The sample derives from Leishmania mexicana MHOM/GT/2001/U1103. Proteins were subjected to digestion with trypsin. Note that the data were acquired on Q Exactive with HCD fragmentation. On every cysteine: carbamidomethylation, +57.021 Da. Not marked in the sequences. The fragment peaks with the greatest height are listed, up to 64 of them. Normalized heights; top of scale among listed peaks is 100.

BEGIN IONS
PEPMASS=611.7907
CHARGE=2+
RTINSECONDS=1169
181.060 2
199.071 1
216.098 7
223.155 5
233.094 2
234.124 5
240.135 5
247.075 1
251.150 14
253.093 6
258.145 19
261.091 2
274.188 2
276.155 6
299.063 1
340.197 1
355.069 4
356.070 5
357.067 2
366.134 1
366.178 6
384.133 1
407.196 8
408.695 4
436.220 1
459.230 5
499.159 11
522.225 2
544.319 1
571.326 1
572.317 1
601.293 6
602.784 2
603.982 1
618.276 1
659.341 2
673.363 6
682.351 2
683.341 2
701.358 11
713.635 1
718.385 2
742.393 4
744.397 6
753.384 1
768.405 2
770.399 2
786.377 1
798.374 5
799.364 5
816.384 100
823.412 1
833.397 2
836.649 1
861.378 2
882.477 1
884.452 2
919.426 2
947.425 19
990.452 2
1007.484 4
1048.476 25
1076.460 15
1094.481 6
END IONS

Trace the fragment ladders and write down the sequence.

The precursor is at m/z 611.7907, its charge is 2+, and its neutral mass is 1221.567 Da.

The y ions, taken from the C-terminus, build up from water plus a proton (19.018):
y2 276.155: +257.137 = possibly E + K, or R + T (order not shown)
y3 407.196: +131.041 = M
y4 522.225: +115.029 = D
y? 1007.484: +485.259 = an unassigned stretch
Subtracting the last y ion from MH+: 215.09 = possibly N + T, or Q + S (order not shown)

Here is the b series, read from the N-terminus and starting from a proton (1.007):
b2 216.098: +215.091 = possibly N + T, or Q + S (order not shown)
b4 459.230: +243.132 = possibly D + K, or R + S (order not shown)
b5 572.317: +113.087 = L/I
b6 701.358: +129.041 = E
b7 816.384: +115.026 = D
b8 947.425: +131.041 = M
b9 1076.460: +129.035 = E
Difference between MH+ less water and the last b ion: 128.10 = K

From these steps alone: <215.091><243.132>LEDMEK. L stands for leucine or isoleucine, which have the same mass.

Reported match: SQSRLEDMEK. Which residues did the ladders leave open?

215.091 = SQ (calculated 215.091)
243.132 = SR (calculated 243.133)
Calculated mass 1221.566 Da; observed 1221.567 Da.

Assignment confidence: 99%
Assignments: 199.071: b2-NH3 | 216.098: b2 | 233.094: internal ME-CO | 247.075: internal DM | 258.145: y2-H2O | 261.091: internal ME | 276.155: y2 | 407.196: y3 | 408.695: b7++ | 459.230: b4 | 522.225: y4 | 544.319: a5 | 572.317: b5 | 602.784: precursor-H2O++ | 673.363: a6 | 683.341: b6-H2O | 701.358: b6 | 798.374: b7-H2O | 799.364: b7-NH3 | 816.384: b7 | 919.426: a8 | 947.425: b8 | 990.452: y8-NH3 | 1007.484: y8 | 1048.476: a9 | 1076.460: b9